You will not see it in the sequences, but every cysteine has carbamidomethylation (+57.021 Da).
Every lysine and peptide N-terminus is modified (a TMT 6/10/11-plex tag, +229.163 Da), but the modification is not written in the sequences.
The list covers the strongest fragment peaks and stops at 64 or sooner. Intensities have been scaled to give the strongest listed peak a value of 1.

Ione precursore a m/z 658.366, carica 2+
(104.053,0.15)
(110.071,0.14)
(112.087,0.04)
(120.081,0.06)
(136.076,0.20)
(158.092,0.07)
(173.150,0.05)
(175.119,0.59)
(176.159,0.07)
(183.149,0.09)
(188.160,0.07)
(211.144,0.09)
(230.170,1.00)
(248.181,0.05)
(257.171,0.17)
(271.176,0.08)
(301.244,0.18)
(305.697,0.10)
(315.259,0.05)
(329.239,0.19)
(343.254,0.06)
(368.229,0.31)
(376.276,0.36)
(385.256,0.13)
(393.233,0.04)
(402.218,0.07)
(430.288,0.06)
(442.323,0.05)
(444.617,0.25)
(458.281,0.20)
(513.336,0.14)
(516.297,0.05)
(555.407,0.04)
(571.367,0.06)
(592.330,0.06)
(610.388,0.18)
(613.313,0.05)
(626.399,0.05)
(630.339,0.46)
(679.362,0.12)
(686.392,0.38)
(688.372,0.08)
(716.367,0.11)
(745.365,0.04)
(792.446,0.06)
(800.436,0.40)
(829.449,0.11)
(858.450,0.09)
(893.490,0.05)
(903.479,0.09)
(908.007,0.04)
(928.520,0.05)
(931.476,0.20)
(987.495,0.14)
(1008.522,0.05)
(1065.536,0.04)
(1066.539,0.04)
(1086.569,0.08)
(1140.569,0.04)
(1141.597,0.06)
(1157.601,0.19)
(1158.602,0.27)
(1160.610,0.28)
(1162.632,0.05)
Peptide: VELDNMPLR
ID confidence: very strong
Runners-up: nothing close
Modifications: only the fixed ones; Chemical formula: C54[13C]4H99N14[15N]O17S; Monoisotopic mass: 1314.7169 Da; Backbone bonds with an ion: 7 of 8; From protein: Non-POU domain-containing octamer-binding protein (Nono, Q5FVM4); Precursor neutral mass: 1314.717 Da
Assignments:
* 104.053 = Imm-M
* 112.087 = Imm-R-NH3
* 158.092 = y1-NH3
* 175.119 = y1
* 183.149 = int PL-CO
* 211.144 = int PL
* 230.170 = whole tag
* 271.176 = y2-NH3
* 301.244 = a1
* 329.239 = b1
* 368.229 = y3-NH3
* 385.256 = y3
* 430.288 = a2
* 458.281 = b2
* 516.297 = y4
* 571.367 = b3
* 613.313 = y5-NH3
* 630.339 = y5
* 686.392 = b4
* 745.365 = y6
* 800.436 = b5
* 858.450 = y7
* 903.479 = a6
* 931.476 = b6
* 987.495 = y8

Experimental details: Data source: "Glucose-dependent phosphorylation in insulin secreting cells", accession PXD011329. The sample was prepared from Rattus norvegicus. Protease used: trypsin. Spectra from LTQ Orbitrap Elite.